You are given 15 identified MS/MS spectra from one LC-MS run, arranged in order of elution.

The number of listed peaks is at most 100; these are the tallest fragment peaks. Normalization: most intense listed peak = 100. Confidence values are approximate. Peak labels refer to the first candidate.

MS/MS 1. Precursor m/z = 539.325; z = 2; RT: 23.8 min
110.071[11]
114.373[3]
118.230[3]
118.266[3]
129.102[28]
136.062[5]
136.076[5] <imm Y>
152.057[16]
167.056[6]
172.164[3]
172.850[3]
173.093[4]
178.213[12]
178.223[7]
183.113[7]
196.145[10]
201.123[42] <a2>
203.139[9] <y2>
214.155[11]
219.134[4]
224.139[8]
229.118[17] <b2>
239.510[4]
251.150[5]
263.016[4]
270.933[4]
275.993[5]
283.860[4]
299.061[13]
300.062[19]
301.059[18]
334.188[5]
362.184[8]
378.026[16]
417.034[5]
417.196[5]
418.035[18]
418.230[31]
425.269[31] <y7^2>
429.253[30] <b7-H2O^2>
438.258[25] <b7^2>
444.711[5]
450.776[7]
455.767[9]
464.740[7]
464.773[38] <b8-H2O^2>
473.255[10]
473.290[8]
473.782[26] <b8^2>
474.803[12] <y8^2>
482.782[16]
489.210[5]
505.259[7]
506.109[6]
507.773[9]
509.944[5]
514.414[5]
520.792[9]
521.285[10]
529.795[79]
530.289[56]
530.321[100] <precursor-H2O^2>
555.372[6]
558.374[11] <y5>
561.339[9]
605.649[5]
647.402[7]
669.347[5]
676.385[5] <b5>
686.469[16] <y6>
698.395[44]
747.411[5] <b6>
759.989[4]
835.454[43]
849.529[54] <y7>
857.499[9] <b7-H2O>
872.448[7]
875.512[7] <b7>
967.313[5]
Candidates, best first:
  EVYKRAKAL, 99%
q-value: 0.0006
Precursor neutral mass: 1076.635 Da
Order taken from the database: none

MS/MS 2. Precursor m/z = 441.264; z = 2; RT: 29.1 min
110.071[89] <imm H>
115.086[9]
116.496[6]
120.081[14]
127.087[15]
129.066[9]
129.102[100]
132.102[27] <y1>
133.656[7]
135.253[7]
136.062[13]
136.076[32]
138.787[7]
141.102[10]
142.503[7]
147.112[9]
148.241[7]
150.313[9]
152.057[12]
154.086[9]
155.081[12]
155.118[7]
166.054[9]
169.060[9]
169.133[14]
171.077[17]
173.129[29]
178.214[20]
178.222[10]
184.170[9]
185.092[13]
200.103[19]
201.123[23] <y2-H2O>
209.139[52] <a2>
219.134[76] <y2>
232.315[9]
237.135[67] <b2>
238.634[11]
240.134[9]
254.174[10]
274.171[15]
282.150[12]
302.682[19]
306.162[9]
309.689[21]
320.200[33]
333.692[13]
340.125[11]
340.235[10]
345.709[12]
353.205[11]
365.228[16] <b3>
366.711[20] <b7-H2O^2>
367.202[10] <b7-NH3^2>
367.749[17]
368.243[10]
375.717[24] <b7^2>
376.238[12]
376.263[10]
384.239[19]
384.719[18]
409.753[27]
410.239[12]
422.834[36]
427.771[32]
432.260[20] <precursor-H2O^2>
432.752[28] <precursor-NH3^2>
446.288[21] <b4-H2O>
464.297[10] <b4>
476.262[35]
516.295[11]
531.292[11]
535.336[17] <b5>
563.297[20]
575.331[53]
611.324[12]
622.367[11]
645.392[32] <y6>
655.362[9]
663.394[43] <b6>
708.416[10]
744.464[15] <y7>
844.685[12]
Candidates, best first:
  HVKVAQSI, 99%
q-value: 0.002
Precursor neutral mass: 880.513 Da
Order taken from the database: none

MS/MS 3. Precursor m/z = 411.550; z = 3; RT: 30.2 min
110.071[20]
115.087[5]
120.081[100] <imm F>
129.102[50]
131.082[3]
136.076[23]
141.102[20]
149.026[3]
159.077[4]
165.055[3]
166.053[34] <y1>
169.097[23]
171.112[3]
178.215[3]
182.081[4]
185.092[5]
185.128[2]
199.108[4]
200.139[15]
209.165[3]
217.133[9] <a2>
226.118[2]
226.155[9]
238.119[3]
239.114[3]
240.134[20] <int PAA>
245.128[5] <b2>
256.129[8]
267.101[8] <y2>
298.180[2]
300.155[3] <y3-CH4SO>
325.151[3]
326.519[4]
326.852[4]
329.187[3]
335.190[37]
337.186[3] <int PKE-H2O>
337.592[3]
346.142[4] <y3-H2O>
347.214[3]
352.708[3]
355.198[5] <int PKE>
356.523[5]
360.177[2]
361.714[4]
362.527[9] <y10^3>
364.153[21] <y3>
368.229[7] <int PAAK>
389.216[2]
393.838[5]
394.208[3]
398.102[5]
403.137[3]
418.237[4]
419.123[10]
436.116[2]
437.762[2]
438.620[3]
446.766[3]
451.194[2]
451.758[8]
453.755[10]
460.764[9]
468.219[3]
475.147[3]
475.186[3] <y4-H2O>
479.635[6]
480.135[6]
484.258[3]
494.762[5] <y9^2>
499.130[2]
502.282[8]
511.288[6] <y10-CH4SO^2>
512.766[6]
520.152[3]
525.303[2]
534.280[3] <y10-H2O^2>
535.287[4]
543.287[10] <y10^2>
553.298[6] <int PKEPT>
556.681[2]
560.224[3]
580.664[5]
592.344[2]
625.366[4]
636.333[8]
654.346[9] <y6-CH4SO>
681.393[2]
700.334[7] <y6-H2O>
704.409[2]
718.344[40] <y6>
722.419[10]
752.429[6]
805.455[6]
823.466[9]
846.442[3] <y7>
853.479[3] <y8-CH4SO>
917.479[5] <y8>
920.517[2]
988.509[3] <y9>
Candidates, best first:
  FPAAKPKEPTM[Oxidation], 99%
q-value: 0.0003
Precursor neutral mass: 1231.628 Da
Order taken from the database: P6-E8

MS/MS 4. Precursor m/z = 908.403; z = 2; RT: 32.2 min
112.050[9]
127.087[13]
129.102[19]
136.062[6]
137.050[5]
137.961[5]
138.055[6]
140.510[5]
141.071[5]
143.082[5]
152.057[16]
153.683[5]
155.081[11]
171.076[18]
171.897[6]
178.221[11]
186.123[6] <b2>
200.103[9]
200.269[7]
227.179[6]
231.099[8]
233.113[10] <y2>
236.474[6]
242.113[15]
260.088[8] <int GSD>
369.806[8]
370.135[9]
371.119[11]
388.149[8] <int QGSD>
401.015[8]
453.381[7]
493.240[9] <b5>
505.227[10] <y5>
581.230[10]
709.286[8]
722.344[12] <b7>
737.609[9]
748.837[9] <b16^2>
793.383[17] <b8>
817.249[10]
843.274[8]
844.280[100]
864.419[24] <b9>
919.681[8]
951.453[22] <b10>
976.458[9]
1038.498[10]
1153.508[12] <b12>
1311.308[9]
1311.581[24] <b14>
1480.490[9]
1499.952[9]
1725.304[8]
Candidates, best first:
  KGGSYTQAASSDSAQGSDV, 99%
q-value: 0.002
Precursor neutral mass: 1814.791 Da
Order taken from the database: K1-G2, G3-Y5, T6-Q7, S11-D12, S13-A14, Q15-G16, D18-V19

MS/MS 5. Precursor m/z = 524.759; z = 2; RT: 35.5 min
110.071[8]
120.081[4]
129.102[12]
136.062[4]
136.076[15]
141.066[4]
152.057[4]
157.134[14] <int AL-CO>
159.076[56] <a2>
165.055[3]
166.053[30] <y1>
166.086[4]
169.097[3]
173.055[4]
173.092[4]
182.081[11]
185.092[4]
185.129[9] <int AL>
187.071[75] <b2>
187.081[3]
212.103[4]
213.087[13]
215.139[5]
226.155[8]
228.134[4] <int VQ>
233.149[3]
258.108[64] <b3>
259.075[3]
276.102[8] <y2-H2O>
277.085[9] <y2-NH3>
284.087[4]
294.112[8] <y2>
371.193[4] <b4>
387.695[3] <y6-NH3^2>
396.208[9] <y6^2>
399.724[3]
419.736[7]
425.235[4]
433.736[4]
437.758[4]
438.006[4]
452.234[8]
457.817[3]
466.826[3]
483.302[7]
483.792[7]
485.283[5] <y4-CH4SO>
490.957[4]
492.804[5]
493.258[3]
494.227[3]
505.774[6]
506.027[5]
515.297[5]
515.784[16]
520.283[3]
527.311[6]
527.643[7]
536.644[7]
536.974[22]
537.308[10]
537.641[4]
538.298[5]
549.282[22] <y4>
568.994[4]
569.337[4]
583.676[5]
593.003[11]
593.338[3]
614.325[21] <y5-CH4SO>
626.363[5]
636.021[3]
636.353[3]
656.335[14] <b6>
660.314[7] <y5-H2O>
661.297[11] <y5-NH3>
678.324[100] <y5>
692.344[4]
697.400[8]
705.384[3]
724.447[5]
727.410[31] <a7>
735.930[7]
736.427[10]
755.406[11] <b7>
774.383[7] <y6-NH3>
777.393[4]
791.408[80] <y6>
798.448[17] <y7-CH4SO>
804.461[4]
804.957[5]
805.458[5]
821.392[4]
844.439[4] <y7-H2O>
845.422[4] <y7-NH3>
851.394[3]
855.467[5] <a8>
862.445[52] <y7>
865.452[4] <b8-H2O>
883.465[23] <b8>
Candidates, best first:
  DAALERVQM[Oxidation], 99%
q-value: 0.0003
Precursor neutral mass: 1047.503 Da
Order taken from the database: D1-A2

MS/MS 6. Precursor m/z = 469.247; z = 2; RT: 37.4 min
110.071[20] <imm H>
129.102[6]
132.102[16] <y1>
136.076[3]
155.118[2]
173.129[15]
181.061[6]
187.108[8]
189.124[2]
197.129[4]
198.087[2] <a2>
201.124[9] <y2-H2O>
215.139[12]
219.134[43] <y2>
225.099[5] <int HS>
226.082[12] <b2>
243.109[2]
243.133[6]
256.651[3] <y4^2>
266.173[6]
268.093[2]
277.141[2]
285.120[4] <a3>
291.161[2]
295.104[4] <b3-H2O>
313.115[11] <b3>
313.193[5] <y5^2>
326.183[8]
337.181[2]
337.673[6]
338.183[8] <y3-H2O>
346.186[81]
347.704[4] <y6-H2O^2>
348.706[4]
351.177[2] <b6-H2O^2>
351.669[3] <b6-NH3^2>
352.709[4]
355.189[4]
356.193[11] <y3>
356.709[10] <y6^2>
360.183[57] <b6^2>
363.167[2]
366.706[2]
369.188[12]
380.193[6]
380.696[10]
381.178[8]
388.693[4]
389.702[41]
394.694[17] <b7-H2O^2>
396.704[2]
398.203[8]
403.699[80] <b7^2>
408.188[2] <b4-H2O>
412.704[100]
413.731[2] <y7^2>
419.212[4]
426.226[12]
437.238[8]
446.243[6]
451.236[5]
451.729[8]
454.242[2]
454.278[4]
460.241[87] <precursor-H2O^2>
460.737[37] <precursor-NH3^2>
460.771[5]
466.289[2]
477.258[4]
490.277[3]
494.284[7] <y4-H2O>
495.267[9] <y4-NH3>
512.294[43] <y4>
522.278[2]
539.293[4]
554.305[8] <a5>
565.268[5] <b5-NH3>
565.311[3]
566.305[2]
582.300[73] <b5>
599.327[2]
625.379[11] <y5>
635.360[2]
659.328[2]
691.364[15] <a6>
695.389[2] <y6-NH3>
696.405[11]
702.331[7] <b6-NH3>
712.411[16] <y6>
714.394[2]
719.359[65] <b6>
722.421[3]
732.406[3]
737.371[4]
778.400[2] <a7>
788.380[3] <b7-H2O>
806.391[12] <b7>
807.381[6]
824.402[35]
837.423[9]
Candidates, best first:
  [Gln->pyro-Glu]-QNSIRHSL, 99%
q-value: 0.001
Precursor neutral mass: 936.479 Da
Order taken from the database: none

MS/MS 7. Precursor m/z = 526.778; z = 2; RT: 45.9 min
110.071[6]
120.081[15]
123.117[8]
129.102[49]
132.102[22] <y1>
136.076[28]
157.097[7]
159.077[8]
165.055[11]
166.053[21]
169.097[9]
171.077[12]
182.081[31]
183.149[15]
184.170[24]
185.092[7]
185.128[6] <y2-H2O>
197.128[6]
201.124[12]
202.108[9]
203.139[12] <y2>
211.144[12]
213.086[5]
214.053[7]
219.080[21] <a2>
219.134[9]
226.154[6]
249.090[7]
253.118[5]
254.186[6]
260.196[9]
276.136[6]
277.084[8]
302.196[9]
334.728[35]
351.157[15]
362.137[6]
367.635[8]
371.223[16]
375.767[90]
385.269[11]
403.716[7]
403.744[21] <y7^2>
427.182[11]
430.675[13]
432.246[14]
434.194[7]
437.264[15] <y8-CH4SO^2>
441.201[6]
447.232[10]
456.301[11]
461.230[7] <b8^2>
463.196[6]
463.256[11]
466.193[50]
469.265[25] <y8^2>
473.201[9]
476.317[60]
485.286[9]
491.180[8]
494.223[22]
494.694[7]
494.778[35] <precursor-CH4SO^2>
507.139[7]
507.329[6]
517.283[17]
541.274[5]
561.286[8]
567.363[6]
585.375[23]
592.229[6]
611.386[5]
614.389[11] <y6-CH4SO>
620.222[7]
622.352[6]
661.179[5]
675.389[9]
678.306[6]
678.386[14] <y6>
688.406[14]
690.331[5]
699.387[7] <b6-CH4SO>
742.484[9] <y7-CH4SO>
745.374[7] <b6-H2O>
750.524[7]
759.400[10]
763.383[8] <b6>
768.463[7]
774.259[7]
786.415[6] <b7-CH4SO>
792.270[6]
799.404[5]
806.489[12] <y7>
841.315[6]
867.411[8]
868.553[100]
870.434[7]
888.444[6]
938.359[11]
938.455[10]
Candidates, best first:
  DMKM[Oxidation]KISAL, 90%
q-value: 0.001
Precursor neutral mass: 1051.541 Da
Order taken from the database: M4-I6

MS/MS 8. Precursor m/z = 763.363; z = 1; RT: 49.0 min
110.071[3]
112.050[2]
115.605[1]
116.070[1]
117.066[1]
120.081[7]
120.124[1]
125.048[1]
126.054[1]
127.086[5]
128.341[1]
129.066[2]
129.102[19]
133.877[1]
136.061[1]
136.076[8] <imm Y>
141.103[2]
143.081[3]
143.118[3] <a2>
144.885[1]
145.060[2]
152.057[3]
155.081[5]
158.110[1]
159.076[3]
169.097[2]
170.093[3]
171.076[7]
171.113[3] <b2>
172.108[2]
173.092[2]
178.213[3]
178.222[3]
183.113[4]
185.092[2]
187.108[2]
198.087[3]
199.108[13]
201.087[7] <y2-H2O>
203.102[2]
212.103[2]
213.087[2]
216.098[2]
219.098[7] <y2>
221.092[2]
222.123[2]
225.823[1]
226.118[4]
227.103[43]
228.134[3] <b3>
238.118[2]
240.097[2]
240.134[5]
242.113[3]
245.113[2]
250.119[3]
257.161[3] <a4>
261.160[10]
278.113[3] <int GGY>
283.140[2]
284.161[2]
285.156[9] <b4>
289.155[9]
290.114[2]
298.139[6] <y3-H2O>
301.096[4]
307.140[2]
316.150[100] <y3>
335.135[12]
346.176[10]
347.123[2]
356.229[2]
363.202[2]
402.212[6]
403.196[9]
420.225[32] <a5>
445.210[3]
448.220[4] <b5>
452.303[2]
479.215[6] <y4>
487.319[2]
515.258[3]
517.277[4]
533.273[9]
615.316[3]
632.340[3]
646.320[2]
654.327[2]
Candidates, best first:
  GLGGYPEA, 95%
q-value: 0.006
Precursor neutral mass: 762.356 Da
Order taken from the database: G1-L2, E7-A8

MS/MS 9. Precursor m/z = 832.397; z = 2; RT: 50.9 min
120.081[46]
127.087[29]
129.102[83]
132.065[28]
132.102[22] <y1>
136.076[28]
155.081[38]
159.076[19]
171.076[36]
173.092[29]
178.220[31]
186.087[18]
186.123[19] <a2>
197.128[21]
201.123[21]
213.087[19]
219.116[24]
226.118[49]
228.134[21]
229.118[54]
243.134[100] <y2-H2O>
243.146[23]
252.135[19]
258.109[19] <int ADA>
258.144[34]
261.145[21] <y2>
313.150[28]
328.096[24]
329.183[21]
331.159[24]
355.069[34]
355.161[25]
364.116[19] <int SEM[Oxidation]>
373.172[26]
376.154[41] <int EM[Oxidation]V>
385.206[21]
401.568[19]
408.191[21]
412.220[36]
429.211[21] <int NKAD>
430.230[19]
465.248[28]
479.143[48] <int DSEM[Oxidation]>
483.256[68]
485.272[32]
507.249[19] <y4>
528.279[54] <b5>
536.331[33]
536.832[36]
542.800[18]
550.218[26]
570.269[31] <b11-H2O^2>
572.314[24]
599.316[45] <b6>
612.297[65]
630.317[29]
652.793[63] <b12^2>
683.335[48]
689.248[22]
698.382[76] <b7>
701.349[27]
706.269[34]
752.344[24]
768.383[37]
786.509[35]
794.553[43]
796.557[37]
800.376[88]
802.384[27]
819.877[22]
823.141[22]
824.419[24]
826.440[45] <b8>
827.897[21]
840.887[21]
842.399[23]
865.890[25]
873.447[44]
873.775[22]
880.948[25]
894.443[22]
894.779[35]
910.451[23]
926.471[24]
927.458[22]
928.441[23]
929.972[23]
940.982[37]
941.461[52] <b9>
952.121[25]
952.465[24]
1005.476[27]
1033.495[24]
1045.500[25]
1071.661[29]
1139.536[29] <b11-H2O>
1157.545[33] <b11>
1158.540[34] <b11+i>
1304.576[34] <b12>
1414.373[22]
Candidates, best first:
  VNKADAVQDSEM[Oxidation]VEL, 99%
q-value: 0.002
Precursor neutral mass: 1662.779 Da
Order taken from the database: V1-D5, S10-E11

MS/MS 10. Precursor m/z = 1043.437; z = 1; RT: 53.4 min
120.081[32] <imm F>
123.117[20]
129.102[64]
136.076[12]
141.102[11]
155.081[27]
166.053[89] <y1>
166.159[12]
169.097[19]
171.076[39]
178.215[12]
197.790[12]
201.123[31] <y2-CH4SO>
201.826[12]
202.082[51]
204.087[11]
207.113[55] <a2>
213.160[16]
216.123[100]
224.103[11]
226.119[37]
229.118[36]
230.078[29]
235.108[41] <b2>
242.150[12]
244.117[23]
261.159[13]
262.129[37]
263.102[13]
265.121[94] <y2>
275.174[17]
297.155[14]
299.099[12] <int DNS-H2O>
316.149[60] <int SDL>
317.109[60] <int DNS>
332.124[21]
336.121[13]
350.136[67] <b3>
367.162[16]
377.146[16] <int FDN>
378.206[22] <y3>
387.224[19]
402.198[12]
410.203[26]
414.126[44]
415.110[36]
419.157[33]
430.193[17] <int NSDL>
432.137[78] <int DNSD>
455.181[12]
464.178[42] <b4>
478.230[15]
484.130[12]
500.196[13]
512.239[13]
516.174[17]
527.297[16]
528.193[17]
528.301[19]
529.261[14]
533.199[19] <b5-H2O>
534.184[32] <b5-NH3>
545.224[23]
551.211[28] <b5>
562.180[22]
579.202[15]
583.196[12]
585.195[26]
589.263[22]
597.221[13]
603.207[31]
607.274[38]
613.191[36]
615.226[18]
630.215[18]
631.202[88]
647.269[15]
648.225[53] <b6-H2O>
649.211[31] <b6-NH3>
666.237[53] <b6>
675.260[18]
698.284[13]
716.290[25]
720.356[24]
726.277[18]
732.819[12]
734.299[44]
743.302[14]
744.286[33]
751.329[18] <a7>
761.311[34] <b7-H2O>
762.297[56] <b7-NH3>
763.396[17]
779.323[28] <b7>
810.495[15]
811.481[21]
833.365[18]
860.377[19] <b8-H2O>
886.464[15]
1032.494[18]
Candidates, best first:
  SFDNSDLVM[Oxidation], 99%
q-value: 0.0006
Precursor neutral mass: 1042.430 Da
Order taken from the database: S1-F2

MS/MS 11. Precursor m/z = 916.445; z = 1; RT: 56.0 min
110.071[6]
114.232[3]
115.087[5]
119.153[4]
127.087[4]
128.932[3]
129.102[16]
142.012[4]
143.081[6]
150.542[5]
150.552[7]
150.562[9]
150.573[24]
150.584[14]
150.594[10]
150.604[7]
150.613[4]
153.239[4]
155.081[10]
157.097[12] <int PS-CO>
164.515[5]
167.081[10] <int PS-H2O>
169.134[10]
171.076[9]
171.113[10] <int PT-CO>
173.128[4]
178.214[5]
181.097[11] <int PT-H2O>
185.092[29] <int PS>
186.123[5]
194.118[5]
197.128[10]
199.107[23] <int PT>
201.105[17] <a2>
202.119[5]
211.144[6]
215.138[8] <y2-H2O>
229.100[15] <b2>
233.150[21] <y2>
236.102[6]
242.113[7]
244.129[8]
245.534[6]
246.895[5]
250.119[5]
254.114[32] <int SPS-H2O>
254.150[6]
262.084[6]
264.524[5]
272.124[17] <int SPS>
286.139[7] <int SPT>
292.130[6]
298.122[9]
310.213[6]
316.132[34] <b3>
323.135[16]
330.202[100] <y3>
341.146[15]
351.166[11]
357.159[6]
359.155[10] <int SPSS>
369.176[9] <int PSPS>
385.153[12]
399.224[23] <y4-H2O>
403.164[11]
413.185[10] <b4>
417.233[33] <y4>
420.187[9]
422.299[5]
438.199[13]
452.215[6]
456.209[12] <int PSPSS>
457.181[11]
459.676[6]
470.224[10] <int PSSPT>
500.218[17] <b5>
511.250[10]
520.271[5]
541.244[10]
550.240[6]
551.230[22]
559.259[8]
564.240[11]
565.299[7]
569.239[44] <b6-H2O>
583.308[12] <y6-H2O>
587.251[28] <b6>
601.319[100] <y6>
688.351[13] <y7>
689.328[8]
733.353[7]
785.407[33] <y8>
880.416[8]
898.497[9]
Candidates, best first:
  MPSPSSPTL, 99%
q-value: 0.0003
Precursor neutral mass: 915.438 Da
Order taken from the database: T8-L9

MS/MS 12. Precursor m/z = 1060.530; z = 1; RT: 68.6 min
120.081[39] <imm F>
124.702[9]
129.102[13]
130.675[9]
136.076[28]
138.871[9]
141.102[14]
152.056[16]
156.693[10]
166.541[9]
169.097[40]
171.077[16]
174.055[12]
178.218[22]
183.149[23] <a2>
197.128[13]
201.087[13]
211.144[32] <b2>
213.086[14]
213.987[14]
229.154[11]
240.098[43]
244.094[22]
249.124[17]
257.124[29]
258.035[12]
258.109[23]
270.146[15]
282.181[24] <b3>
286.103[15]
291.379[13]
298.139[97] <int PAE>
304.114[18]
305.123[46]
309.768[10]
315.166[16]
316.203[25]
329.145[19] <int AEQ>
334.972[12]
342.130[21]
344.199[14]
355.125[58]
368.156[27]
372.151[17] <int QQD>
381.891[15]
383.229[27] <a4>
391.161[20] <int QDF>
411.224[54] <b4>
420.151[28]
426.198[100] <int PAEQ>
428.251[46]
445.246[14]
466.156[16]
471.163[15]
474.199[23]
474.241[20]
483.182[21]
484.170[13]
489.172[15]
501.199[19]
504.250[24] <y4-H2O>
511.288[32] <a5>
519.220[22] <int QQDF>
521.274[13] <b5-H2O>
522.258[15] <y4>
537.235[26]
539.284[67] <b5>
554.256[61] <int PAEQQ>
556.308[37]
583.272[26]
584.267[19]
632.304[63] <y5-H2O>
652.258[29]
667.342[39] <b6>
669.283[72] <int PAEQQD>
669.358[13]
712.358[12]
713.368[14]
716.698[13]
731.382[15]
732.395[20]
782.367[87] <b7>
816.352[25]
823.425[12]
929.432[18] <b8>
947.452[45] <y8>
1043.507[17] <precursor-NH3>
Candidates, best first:
  LPAEQQDFL, 99%
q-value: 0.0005
Precursor neutral mass: 1059.523 Da
Order taken from the database: none

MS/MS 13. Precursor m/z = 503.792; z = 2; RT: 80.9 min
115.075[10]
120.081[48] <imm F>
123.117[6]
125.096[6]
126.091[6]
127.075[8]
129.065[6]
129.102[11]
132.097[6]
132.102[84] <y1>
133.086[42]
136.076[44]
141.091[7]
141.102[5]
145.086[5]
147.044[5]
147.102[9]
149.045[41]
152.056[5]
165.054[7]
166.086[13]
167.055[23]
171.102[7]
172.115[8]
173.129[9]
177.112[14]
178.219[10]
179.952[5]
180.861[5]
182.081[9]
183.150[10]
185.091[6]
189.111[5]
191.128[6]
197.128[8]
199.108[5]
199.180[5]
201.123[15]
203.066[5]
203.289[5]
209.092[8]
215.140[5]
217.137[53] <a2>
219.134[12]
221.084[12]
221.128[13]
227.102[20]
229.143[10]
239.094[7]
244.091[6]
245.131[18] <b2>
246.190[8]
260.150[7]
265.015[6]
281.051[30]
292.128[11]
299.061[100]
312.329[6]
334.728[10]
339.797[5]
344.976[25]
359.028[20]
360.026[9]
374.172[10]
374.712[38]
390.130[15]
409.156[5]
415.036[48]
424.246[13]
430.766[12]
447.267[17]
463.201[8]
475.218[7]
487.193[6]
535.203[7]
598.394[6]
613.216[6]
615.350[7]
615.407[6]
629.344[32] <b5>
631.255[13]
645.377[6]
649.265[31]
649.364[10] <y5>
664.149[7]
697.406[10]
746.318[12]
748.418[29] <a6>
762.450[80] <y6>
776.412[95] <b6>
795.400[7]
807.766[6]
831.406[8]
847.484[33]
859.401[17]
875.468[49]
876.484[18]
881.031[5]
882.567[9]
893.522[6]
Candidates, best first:
  MIIRDFVL, 95%
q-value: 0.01
Precursor neutral mass: 1005.569 Da
Order taken from the database: M1-I2, R4-D5

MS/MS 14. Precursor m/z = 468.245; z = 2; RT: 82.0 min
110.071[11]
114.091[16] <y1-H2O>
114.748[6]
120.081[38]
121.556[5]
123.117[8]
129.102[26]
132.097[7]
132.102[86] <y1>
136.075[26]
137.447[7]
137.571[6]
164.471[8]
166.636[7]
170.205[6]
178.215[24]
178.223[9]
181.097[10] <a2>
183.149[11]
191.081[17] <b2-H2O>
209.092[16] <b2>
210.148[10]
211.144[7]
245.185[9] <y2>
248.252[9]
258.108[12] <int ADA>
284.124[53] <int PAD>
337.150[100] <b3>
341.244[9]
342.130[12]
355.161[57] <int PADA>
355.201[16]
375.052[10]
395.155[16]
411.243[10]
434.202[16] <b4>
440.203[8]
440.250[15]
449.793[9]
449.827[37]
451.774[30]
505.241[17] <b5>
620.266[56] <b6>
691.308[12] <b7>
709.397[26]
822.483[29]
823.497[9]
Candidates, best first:
  [Gln->pyro-Glu]-QPQPADALL, 99%
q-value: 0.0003
Precursor neutral mass: 934.475 Da
Order taken from the database: Q1-P2

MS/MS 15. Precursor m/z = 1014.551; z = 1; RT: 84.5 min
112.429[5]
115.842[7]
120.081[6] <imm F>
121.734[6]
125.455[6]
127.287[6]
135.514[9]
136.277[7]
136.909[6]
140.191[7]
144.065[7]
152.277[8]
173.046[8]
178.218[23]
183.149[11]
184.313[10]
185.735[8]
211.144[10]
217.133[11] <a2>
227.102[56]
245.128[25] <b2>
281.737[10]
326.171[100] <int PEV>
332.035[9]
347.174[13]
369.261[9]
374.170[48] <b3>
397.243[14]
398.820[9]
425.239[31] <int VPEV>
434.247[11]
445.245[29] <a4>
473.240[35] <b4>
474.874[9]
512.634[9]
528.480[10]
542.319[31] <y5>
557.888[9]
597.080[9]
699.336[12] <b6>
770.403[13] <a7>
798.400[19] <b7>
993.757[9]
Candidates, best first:
  FPEVPEVVV, 99%
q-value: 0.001
Precursor neutral mass: 1013.544 Da
Order taken from the database: F1-P2, P5-E6

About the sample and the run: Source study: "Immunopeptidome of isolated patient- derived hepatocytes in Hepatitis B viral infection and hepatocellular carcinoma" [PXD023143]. Organism(s): Homo sapiens. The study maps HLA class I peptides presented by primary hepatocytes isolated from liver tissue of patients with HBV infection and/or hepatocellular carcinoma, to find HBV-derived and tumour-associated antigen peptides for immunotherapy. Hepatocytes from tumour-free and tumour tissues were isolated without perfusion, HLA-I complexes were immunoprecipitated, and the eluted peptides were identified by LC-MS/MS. Keep in mind that nobody digested this sample with a protease before measuring it. Note that the data were acquired on Orbitrap Fusion Lumos with HCD fragmentation.